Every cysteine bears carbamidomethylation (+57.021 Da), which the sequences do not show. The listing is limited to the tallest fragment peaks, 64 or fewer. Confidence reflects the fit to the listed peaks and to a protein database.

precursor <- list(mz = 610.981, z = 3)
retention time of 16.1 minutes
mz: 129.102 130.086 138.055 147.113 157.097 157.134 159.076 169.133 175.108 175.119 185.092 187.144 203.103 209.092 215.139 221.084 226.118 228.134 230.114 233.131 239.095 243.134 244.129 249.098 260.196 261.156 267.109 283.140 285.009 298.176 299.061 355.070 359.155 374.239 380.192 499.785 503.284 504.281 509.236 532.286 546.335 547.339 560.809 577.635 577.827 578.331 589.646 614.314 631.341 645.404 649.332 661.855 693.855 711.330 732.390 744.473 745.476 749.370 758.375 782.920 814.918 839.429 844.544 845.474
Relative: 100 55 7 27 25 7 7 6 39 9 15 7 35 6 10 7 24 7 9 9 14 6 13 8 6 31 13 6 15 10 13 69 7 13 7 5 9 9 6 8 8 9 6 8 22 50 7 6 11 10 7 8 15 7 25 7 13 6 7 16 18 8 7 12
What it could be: {"TTLEHEKM[Oxidation]ITQEINK": 0.99}
PTMs: oxidation on M8 | Chemical formula: C77H131N21O28S | Share of listed intensity explained: 53% | Bond coverage: 12 of 14 | Protein match: Ferritin (ftnA, B6EGR6) | Protein's organism: Aliivibrio salmonicida | Residues the ladder does not order: H5-E6
What each peak is: y1-H2O at 129.102 | y1-NH3 at 130.086 | y1 at 147.113 | a2 at 175.108 | b2-H2O at 185.092 | b2 at 203.103 | y2-NH3 at 244.129 | y2 at 261.156 | b3-H2O at 298.176 | internal TQE at 359.155 | y3 at 374.239 | internal LEH at 380.192 | y4 at 503.284 | internal LEHE at 509.236 | y9(2+) at 560.809 | precursor-CH4SO(3+) at 589.646 | y5-NH3 at 614.314 | y5 at 631.341 | y11-CH4SO(2+) at 661.855 | y11(2+) at 693.855 | b6 at 711.330 | y6 at 732.390 | y12-H2O(2+) at 749.370 | y12(2+) at 758.375 | y13-CH4SO(2+) at 782.920 | y13(2+) at 814.918 | b7 at 839.429 | y7 at 845.474

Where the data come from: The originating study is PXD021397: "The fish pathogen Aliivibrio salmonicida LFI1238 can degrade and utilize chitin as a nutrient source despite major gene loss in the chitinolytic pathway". Derived from Aliivibrio salmonicida LFI1238. Proteins were cut into peptides with trypsin. Recorded with HCD fragmentation (instrument: Q Exactive).